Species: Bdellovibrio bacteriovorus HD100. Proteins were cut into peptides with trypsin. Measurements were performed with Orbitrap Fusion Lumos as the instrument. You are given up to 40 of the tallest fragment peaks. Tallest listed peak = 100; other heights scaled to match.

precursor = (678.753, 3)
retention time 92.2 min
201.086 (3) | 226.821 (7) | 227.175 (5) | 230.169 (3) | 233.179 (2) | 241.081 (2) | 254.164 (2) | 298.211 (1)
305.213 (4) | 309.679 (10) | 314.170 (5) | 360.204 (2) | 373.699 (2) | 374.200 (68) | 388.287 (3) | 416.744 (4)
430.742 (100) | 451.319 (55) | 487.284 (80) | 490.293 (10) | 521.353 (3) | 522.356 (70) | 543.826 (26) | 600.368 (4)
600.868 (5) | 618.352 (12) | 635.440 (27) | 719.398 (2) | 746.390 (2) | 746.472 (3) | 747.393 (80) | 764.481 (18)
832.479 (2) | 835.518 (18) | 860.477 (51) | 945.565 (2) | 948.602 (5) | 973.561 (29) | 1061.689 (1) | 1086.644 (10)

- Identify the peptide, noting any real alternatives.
  [+304.2071]-GGAQELLLLAELAK[+304.2071], 99%

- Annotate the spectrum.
  - 201.086: internal AE
- 227.175: internal LL
- 298.211: internal LLA
- 305.213: intact tag
- 314.170: internal LAE
- 451.319: y1
- 490.293: b3
- 522.356: y2
- 618.352: b4
- 635.440: y3
- 719.398: a5
- 746.472: y4-H2O
- 747.393: b5
- 764.481: y4
- 832.479: a6
- 835.518: y5
- 860.477: b6
- 945.565: a7
- 948.602: y6
- 973.561: b7
- 1061.689: y7
- 1086.644: b8

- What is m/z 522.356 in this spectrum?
  That's y2 at m/z 522.356, in other words the last 2 residues (AK), charge 1+.